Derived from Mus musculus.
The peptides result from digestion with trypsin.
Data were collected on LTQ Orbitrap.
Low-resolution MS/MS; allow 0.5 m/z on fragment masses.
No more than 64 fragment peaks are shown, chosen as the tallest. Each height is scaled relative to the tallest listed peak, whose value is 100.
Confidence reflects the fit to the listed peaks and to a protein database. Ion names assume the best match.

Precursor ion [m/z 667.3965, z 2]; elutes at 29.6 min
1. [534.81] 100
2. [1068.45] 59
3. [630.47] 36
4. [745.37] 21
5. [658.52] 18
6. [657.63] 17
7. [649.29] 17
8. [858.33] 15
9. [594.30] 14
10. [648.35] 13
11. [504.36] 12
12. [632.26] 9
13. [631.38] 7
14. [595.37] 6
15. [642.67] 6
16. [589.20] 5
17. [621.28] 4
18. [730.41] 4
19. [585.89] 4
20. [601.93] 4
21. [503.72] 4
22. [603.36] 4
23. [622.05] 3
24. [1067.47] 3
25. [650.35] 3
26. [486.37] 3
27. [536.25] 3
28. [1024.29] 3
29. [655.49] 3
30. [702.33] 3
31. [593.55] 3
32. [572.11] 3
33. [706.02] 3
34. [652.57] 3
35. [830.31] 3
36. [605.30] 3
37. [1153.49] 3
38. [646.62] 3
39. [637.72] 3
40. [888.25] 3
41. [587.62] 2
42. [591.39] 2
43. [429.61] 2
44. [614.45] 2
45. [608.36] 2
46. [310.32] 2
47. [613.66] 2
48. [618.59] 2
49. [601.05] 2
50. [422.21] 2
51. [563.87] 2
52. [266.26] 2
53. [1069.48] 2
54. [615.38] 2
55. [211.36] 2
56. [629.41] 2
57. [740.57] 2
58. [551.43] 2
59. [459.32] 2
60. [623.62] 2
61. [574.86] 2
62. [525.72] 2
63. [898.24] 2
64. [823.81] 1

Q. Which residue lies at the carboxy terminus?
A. Arginine, R.

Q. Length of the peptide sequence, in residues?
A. Residue count: 11.

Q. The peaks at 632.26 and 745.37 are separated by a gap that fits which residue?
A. The difference is 113.11, which corresponds to leucine or isoleucine (L/I), residue mass 113.08.

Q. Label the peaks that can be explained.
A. 429.61 [y7 2+] | 504.36 [y4] | 534.81 [y9 2+] | 589.20 [b5] | 601.93 [y10 2+] | 632.26 [y5] | 658.52 [prec-H2O 2+] | 702.33 [b6] | 745.37 [y6] | 830.31 [b7] | 858.33 [y7] | 1068.45 [y9] | 1069.48 [y9 isotope] | 1153.49 [b10]

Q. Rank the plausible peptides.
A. MK(+6.02)PILLQGHER(+6.02) (confidence 0.99)

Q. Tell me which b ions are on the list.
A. b5, b6, b7 and b10.

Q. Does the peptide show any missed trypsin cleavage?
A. None were missed.

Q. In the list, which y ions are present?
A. y4, y5, y6, y7, y9 and y10.